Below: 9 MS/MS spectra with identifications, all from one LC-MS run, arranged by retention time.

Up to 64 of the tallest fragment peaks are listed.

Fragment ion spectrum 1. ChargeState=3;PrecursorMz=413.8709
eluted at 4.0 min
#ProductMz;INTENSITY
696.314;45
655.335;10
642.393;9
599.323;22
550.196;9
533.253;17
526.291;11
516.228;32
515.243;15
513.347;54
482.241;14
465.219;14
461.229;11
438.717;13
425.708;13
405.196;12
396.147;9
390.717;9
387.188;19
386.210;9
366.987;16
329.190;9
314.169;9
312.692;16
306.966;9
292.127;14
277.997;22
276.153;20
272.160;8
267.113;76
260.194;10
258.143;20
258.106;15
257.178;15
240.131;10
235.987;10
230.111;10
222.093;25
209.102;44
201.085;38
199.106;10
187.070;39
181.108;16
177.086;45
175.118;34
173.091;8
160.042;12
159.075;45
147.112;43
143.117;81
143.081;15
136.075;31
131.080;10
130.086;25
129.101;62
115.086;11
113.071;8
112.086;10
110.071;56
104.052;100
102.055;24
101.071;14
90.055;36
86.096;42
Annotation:
  90.06 y1 +A
  177.09 y2 +S
  461.23 y6
  209.10 b2 +HA
  465.22 b5 +AGQ
  425.71 b9++
  159.08 y2-H2O
  230.11 y3-H2O
  181.11 a2
  101.07 immonium Q
  102.06 immonium E
  110.07 immonium H
Likeliest peptide: HAAGQKGEAAAASA
Conf.: very likely, 90%

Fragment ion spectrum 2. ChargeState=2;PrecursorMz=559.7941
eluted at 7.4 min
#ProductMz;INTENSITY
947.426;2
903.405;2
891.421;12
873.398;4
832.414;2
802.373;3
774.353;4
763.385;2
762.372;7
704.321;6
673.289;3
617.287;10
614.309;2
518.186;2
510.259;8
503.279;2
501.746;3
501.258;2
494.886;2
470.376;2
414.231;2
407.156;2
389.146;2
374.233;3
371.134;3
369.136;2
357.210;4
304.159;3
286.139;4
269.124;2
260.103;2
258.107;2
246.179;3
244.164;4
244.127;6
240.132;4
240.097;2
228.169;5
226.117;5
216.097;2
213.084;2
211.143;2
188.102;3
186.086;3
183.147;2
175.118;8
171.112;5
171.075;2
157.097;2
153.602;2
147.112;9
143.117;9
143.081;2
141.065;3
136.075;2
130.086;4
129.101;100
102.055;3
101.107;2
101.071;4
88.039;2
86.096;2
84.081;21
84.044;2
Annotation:
  147.11 y1 +K
  246.18 y2 +V
  374.23 y3 +Q
  503.28 y4 +E
  762.37 y6 +MQ
  891.42 y7 +E
  510.26 y8++ +K
  228.17 b2 +VK
  357.21 b3 +E
  873.40 b7
  129.10 y1-H2O
  130.09 y1-NH3
  614.31 y5-NH3
  501.26 y8-H2O++
  501.75 y8-NH3++
  211.14 b2-NH3
  371.13 int. EMQ-H2O
  389.15 int. EMQ
  518.19 int. EMQE
  84.04 immonium E-H2O
  84.08 immonium K-NH3
  101.07 immonium Q
  101.11 immonium K
  102.06 immonium E
Likeliest peptide: VKEMQEQVK
Conf.: near certain, 99%

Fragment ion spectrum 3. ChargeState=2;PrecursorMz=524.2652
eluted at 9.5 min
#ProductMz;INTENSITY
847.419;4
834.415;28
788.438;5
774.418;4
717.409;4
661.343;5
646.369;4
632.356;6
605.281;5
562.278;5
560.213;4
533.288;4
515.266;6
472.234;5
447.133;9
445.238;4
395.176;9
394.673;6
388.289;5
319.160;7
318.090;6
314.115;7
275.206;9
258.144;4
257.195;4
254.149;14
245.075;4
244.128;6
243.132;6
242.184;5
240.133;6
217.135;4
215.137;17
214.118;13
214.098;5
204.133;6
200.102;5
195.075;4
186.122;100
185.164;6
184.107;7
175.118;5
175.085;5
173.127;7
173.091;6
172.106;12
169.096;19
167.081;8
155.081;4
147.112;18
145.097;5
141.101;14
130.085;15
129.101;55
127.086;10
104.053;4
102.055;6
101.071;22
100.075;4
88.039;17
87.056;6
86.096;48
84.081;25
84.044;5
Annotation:
  147.11 y1 +K
  275.21 y2 +K
  388.29 y3 +L
  632.36 y5 +DE
  834.42 y7 +SD
  214.12 b2 +NV
  129.10 y1-H2O
  130.09 y1-NH3
  257.20 y2-H2O
  87.06 a1
  186.12 a2
  515.27 precursor-H2O++
  318.09 int. SDD
  447.13 int. SDDE
  84.04 immonium E-H2O
  84.08 immonium K-NH3
  86.10 immonium L/I
  88.04 immonium D
  102.06 immonium E
Likeliest peptide: NVSDDELKK
Conf.: near certain, 99%

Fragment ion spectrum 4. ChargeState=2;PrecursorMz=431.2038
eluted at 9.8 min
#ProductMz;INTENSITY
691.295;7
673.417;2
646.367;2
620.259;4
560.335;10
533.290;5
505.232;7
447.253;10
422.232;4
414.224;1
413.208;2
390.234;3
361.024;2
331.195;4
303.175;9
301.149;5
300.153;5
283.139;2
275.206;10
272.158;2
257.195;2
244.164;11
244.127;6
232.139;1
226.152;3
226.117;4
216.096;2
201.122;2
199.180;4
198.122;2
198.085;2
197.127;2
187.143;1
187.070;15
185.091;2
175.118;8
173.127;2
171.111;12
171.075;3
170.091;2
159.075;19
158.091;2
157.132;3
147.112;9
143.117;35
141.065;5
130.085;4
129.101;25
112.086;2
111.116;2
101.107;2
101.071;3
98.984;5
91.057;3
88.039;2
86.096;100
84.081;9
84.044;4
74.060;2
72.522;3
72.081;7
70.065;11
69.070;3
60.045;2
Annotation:
  175.12 y1 +R
  232.14 y2 +G
  303.18 y3 +A
  505.23 y5 +SD
  620.26 y6 +D
  691.30 y7 +A
  171.11 b2 +GL
  158.09 y1-NH3
  143.12 a2
  159.08 int. AD-CO
  187.07 int. AD
  300.15 int. LAD
  60.05 immonium S
  86.10 immonium L/I
  88.04 immonium D
  112.09 immonium R-NH3
Likeliest peptide: GLADSDAGR
Conf.: near certain, 99%

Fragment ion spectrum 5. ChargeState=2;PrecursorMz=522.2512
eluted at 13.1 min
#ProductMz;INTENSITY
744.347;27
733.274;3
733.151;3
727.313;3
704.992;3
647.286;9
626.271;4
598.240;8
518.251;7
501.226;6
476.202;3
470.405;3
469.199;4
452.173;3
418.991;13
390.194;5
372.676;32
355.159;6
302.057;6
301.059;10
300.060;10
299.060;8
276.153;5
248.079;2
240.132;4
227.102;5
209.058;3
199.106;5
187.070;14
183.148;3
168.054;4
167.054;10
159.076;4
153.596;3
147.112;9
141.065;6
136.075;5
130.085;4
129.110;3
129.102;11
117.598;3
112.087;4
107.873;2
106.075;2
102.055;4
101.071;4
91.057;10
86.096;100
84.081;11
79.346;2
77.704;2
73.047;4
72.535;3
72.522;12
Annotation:
  147.11 y1 +K
  276.15 y2 +E
  390.19 y3 +N
  518.25 y4 +Q
  744.35 y6 +PE
  372.68 y6++
  187.07 b2 +AD
  129.10 y1-H2O
  130.09 y1-NH3
  501.23 y4-NH3
  727.31 y6-NH3
  159.08 a2
  199.11 int. PE-CO
  227.10 int. PE
  355.16 int. PEQ
  469.20 int. PEQN
  598.24 int. PEQNE
  84.08 immonium K-NH3
  86.10 immonium L/I
  101.07 immonium Q
  102.06 immonium E
Likeliest peptide: ADLPEQNEK
Conf.: near certain, 99%

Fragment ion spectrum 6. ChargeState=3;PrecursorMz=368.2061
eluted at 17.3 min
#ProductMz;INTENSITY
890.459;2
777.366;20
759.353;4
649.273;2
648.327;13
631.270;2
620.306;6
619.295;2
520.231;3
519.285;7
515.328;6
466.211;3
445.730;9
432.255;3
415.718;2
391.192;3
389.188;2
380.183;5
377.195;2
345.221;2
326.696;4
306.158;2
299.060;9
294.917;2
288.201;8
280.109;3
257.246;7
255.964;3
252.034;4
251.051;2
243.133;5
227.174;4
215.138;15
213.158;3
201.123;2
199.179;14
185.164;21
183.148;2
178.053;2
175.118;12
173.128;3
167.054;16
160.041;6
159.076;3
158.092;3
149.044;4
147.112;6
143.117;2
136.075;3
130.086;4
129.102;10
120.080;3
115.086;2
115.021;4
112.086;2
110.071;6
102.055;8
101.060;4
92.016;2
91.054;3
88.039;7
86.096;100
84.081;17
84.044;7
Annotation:
  147.11 y1 +K
  519.29 y4 +TRD
  648.33 y5 +E
  777.37 y6 +E
  389.19 y6++
  890.46 y7 +L
  445.73 y7++
  213.16 b2 +VL
  129.10 y1-H2O
  130.09 y1-NH3
  759.35 y6-H2O
  380.18 y6-H2O++
  185.16 a2
  199.18 int. LL-CO
  215.14 int. LE-CO
  227.17 int. LL
  243.13 int. LE
  84.04 immonium E-H2O
  84.08 immonium K-NH3
  86.10 immonium L/I
  88.04 immonium D
  102.06 immonium E
  112.09 immonium R-NH3
Likeliest peptide: VLLEETRDK
Conf.: near certain, 99%

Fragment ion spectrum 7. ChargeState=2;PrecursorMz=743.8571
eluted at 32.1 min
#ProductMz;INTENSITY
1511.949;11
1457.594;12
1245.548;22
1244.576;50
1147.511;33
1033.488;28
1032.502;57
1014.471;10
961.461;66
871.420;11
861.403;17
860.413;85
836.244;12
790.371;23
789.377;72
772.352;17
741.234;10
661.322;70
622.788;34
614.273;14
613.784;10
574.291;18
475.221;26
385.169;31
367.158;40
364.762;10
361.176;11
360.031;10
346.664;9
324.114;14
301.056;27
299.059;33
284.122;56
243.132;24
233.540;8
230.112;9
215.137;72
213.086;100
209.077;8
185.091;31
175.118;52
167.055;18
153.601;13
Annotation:
  175.12 y1 +R
  361.18 y3 +AD
  475.22 y4 +N
  574.29 y5 +V
  661.32 y6 +S
  789.38 y7 +Q
  860.41 y8 +A
  961.46 y9 +T
  1032.50 y10 +A
  1147.51 y11 +D
  1244.58 y12 +P
  622.79 y12++
  243.13 b2 +LE
  772.35 y7-NH3
  613.78 y12-H2O++
  614.27 y12-NH3++
  215.14 a2
  185.09 int. PD-CO
  213.09 int. PD
  284.12 int. PDA
  385.17 int. PDAT
Likeliest peptide: LEPDATAQSVNADR
Conf.: near certain, 99%

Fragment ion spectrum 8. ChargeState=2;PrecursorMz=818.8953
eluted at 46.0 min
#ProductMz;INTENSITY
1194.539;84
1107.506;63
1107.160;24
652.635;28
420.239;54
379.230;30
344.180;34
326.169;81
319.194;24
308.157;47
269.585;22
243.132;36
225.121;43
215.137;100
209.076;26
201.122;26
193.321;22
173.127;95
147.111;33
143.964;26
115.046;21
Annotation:
  147.11 y1 +K
  319.19 y3 +AT
  420.24 y4 +T
  1107.51 y11
  1194.54 y12 +S
  243.13 b2 +EL
  344.18 b3 +T
  225.12 b2-H2O
  326.17 b3-H2O
  215.14 a2
  173.13 int. TV-CO
  201.12 int. TV
Likeliest peptide: ELTVSGDEGTLDTATK
Conf.: very likely, 90%

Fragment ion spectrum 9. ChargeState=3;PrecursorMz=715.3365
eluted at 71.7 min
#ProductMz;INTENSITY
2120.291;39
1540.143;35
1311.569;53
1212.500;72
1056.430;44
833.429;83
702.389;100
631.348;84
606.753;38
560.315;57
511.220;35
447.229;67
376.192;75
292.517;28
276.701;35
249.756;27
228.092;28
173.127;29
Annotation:
  376.19 y4
  447.23 y5 +A
  560.32 y6 +I
  631.35 y7 +A
  702.39 y8 +A
  833.43 y9 +M
  1056.43 b8
  1212.50 b10 +VG
  606.75 b10++
  1311.57 b11 +V
Likeliest peptide: EYYRGEEEVGVMAAIAGGSR
Conf.: very likely, 90%

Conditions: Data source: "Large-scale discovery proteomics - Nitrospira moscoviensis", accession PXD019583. The sample originates from Nitrospira moscoviensis. Protease for the digest: trypsin. Analysis was carried out on Q Exactive.